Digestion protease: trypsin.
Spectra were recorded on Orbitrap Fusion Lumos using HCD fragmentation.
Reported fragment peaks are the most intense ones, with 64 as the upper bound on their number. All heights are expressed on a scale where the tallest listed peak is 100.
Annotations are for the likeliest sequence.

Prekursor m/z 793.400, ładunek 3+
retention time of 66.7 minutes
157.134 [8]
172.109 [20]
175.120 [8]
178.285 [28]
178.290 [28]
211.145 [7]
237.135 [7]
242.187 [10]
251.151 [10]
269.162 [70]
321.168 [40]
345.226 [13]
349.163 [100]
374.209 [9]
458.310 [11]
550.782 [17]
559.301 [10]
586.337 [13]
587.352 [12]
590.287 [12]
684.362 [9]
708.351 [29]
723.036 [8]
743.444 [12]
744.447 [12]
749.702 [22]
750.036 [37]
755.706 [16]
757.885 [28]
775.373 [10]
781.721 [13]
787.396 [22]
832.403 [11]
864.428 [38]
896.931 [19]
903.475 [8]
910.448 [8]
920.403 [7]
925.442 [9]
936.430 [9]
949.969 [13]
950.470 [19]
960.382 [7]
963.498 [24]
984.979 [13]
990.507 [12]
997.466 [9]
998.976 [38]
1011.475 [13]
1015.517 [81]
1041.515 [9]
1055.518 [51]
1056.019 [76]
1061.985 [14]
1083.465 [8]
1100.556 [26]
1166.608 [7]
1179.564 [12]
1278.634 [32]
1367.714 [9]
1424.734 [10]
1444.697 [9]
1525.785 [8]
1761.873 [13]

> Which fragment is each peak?
349.163	b4
1015.517	y18(2+)
1056.019	b20(2+) isotope
269.162	y2
1055.518	b20(2+)
321.168	a4
864.428	y7
998.976	b19(2+)
1278.634	b13
708.351	b14(2+)
757.885	b15(2+)
1100.556	y9
963.498	y8
787.396	p-18(3+)
896.931	b17(2+)
550.782	y9(2+)
586.337	y5
1011.475	b10
1179.564	b12
590.287	b12(2+)
251.151	y2-18
559.301	b6
1424.734	y13
925.442	b18(2+)
684.362	y12(2+)
1367.714	y12
374.209	internal PLY
1525.785	y14
910.448	y16(2+)
723.036	y19(3+)
237.135	internal VH
211.145	internal PL

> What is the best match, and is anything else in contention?
GPGHPLYMTGPAVHVYDGFIHL
Confidence in the match: almost certain